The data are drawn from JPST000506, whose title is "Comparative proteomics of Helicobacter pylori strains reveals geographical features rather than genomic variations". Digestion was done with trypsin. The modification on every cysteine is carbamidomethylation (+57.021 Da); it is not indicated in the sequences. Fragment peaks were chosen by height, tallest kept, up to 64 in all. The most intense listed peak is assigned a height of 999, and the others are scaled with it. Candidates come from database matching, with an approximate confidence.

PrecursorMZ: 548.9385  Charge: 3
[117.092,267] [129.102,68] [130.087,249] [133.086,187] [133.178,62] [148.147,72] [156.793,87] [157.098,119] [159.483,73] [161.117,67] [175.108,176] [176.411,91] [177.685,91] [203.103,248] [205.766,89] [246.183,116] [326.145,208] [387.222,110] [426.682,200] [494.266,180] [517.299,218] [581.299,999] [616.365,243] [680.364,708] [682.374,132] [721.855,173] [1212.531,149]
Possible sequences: {"TTHSSHSGGLVSTM(+15.99)VK": "90%"}
Mods: oxidation on M14 | Formula: C67H113N21O25S | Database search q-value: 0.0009 | Stretches of unproven order: H3-H6, S7-G9, T13-M14, V15-K16
Interpreted peaks:
[117.092,267](?) [129.102,68](y1-H2O) [130.087,249](y1-NH3) [133.086,187](?) [133.178,62](?) [148.147,72](?) [156.793,87](?) [157.098,119](?) [159.483,73](?) [161.117,67](?) [175.108,176](a2) [176.411,91](?) [177.685,91](?) [203.103,248](b2) [205.766,89](?) [246.183,116](y2) [326.145,208](b6++) [387.222,110](?) [426.682,200](b9++) [494.266,180](y4) [517.299,218](y5-CH4SO) [581.299,999](y5) [616.365,243](y6-CH4SO) [680.364,708](y6) [682.374,132](?) [721.855,173](y14++) [1212.531,149](?)